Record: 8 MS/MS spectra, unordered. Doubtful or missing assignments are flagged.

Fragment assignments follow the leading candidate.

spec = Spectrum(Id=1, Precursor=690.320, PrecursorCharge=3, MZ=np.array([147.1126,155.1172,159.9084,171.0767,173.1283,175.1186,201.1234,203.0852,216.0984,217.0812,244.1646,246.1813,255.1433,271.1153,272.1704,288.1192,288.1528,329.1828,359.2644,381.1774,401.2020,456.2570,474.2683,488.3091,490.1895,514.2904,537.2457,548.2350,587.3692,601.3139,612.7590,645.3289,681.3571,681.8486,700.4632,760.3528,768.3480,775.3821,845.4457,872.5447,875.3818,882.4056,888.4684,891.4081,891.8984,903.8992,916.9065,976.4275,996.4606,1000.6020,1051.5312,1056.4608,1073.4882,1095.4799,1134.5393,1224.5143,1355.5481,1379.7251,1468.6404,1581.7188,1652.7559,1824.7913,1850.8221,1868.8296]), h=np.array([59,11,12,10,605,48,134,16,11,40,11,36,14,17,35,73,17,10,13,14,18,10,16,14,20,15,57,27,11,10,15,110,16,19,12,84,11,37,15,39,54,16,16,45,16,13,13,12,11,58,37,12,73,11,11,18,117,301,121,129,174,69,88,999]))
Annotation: y1 (175.1186), y2 (272.1704), y4 (474.2683), y6 (645.3289), y7 (760.3528), y8 (875.3818), y9 (976.4275), y10 (1073.4882), y10++ (537.2457), y11 (1224.5143), y11++ (612.7590), y12 (1355.5481), y13 (1468.6404), y14 (1581.7188), y15 (1652.7559), y16++ (891.4081), y17 (1868.8296), b2 (201.1234), b3 (288.1528), b6 (601.3139), b8 (845.4457), b9 (996.4606), y2-NH3 (255.1433), y4-H2O (456.2570), y10-NH3 (1056.4608), y16-H2O++ (882.4056), y17-H2O (1850.8221), a2 (173.1283), NT internal (216.0984), SE internal (217.0812), SEA internal (288.1192), SEAL internal (401.2020)
Proposed sequence: TVSEALLMEPTDDGNTTPR with a sodium ion in place of a proton (+21.982 Da); the site is not settled - 90%

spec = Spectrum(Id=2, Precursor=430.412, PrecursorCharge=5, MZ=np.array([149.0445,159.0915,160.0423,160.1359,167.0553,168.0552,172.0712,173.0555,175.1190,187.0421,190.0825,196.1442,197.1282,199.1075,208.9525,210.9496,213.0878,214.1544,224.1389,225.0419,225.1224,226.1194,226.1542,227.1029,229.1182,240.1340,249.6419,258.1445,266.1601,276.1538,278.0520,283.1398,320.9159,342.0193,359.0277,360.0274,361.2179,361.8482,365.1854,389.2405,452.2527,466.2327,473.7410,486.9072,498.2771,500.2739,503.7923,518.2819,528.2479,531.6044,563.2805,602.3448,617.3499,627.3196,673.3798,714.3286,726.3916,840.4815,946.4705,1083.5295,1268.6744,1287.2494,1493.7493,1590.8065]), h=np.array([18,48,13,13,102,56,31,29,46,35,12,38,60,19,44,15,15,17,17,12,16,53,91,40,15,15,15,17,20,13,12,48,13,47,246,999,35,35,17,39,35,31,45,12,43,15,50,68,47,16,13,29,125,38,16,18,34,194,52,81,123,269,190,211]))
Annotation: y1 (175.1190), y3 (361.2179), y4 (498.2771), y4++ (249.6419), y5 (627.3196), y6 (726.3916), y8 (946.4705), y8++ (473.7410), y9 (1083.5295), y9+++ (361.8482), y12+++ (466.2327), y13 (1493.7493), y14 (1590.8065), b2 (173.0555), KPPE internal (452.2527)
Proposed sequence: DGC(+57.02)PKPPEIAHGYVEHSVR - 99%

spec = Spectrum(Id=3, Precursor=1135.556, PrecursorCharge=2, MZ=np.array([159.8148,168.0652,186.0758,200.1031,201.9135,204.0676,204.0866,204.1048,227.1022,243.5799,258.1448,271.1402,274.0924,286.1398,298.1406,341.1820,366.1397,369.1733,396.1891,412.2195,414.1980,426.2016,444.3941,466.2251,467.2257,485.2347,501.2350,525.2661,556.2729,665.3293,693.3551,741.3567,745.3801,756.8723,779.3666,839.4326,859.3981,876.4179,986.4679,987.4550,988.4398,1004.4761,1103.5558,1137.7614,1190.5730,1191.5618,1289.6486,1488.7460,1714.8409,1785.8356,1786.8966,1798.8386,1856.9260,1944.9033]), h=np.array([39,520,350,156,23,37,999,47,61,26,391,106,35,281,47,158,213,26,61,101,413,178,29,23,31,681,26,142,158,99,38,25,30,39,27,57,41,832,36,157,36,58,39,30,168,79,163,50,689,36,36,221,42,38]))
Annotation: y5 (665.3293), y6 (779.3666), y7 (876.4179), y8 (1004.4761), y9 (1103.5558), y10 (1190.5730), y11 (1289.6486), y13 (1488.7460), y15 (1714.8409), y17 (1856.9260), b3 (286.1398), b4 (414.1980), b5 (485.2347), b6 (556.2729), y4-NH3 (501.2350), y7-NH3 (859.3981), y8-H2O (986.4679), y8-NH3 (987.4550), b4-H2O (396.1891), b5-H2O (467.2257), a3 (258.1448), QA internal (200.1031), PE internal (227.1022), QAA internal (271.1402), APE internal (298.1406), SVQP internal (412.2195), PEAQ internal (426.2016), PEAQV internal (525.2661)
Proposed sequence: GDLQAAPEAQVSVQPNFQQDK - 99%

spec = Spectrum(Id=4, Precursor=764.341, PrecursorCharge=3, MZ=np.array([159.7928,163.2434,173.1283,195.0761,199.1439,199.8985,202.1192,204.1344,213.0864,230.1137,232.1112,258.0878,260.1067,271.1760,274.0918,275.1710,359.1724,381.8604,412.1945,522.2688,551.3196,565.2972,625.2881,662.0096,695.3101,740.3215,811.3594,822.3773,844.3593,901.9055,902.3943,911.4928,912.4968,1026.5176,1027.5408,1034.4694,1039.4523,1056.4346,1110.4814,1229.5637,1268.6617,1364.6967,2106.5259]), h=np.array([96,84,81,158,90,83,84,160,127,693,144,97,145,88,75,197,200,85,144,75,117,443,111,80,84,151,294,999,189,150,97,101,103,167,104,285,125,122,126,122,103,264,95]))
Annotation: y5 (565.2972), y7 (822.3773), y9 (1034.4694), y17++ (901.9055), b2 (230.1137), b10 (1039.4523), b11 (1110.4814), b2-NH3 (213.0864), a2 (202.1192), VV internal (199.1439), C(+57.02)V-CO internal (232.1112), C(+57.02)V internal (260.1067), C(+57.02)VV internal (359.1724)
Proposed sequence: TQC(+57.02)VVVAGSDAFPDPC(+57.02)PGTYK and a sodium ion in place of a proton (+21.982 Da), position not fixed by the fragments - 40%

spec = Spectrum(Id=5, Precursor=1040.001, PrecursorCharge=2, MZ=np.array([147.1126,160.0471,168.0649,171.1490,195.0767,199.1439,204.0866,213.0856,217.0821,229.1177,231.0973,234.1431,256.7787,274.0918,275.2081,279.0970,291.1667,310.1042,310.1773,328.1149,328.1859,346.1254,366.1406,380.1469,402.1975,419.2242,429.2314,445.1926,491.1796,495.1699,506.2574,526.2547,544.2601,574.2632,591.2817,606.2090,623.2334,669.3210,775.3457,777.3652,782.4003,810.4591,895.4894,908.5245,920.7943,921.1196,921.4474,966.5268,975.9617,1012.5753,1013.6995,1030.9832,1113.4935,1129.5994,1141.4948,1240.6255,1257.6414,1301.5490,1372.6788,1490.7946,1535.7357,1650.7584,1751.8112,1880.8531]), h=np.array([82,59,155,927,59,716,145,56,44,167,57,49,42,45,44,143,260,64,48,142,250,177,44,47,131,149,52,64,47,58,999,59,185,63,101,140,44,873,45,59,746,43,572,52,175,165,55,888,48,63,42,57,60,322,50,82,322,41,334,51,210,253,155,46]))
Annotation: y1 (147.1126), y2 (234.1431), y3 (291.1667), y4 (419.2242), y5 (506.2574), y6 (669.3210), y7 (782.4003), y8 (895.4894), y9 (966.5268), y10 (1129.5994), y11 (1257.6414), y12 (1372.6788), y13 (1535.7357), y14 (1650.7584), y15 (1751.8112), y16 (1880.8531), b2 (199.1439), b3 (328.1859), b4 (429.2314), b5 (544.2601), y4-NH3 (402.1975), y11-NH3 (1240.6255), b3-H2O (310.1773), b5-H2O (526.2547), a2 (171.1490), p-H2O++ (1030.9832), ET-H2O internal (213.0856), TD internal (217.0821), VE internal (229.1177), ET internal (231.0973), DY internal (279.0970), ETD-H2O internal (328.1149), ETD internal (346.1254), TDY internal (380.1469), VETD internal (445.1926), TDYD internal (495.1699)
Proposed sequence: VVETDYDQYALLYSQGSK - 99%

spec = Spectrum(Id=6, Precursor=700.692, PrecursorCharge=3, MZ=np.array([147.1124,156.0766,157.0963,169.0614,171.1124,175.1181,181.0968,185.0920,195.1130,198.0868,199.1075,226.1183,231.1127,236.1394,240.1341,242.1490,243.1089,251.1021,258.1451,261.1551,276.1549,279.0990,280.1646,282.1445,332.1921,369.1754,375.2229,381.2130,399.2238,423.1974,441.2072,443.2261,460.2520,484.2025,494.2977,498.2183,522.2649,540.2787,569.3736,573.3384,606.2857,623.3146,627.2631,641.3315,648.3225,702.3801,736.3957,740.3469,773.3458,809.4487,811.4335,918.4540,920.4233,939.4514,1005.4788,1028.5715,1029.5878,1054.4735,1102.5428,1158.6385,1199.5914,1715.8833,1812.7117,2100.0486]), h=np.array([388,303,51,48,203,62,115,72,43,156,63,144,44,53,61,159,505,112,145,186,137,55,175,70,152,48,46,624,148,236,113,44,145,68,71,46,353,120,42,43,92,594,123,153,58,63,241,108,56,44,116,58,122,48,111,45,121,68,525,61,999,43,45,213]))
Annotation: y1 (147.1124), y2 (261.1551), y3 (332.1921), y4 (460.2520), y5 (573.3384), y6 (702.3801), y8 (918.4540), y9 (1005.4788), y10 (1102.5428), y11 (1199.5914), b2 (243.1089), b4 (441.2072), b5 (540.2787), b6 (641.3315), y4-NH3 (443.2261), b4-H2O (423.1974), b5-H2O (522.2649), b6-H2O (623.3146), b7-H2O (736.3957), PS-CO internal (157.0963), PT-CO internal (171.1124), PT-H2O internal (181.0968), PS internal (185.0920), PP internal (195.1130), PT internal (199.1075), LQ internal (242.1490), PPS internal (282.1445), PPSS internal (369.1754), PTVT internal (399.2238), PPSSE internal (498.2183), PPSSEE internal (627.2631)
Proposed sequence: (+57.02)-ANPTVTLFPPSSEELQANK - 75%

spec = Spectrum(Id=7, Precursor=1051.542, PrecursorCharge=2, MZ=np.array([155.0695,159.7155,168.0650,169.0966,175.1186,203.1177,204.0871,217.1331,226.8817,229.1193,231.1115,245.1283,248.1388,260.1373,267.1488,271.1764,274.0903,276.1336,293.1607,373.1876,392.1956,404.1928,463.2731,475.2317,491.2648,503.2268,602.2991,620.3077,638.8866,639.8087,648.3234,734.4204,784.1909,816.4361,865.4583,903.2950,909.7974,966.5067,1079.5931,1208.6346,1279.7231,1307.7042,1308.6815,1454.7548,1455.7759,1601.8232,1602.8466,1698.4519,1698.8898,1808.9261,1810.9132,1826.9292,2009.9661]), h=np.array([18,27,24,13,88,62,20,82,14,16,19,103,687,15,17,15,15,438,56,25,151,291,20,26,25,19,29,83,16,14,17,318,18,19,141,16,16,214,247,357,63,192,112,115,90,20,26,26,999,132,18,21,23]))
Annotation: y1 (175.1186), y6 (734.4204), y7 (865.4583), y8 (966.5067), y9 (1079.5931), y10 (1208.6346), y11 (1307.7042), y12 (1454.7548), y13 (1601.8232), y14 (1698.8898), y15 (1826.9292), b2 (276.1336), b3 (404.1928), y2-NH3 (271.1764), y15-H2O (1808.9261), a2 (248.1388), PF-CO internal (217.1331), VE internal (229.1193), PF internal (245.1283), FQP internal (373.1876), PFF internal (392.1956), PFFV internal (491.2648), PFFVE internal (620.3077)
Proposed sequence: (+57.02)-AFQPFFVELTMPYSVIR - 70%

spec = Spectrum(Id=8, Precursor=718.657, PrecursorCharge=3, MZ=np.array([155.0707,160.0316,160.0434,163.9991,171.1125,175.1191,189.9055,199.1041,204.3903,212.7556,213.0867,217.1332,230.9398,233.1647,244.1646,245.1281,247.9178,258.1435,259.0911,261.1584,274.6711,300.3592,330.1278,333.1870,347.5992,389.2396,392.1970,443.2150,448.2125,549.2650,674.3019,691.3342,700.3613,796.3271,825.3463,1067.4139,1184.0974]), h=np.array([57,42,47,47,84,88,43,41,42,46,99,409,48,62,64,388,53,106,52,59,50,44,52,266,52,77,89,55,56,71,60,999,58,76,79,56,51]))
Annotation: y1 (175.1191), y3 (333.1870), y4 (448.2125), y5 (549.2650), y7 (796.3271), y14++ (825.3463), b2 (245.1281), b3 (392.1970), a2 (217.1332)
Proposed sequence: FPFLFN(+0.98)GKEYNSC(+57.02)TDTGR - 75%; or FPFLFNGKEYN(+0.98)SC(+57.02)TDTGR - 10%

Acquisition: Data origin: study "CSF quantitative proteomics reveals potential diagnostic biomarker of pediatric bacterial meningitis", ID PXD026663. organism=Homo sapiens. CSF 50 ul, RapigestSF denaturation, DTT reduction, IAM alkylation, overnight trypsin digestion, desalting; nanoLC (EASY-nLC 1000) Q Exactive Plus, 120 min gradient, DDA HCD. Digestion of the proteins employed trypsin. Fragments with a clear isotope pattern were recalculated as singly charged ions.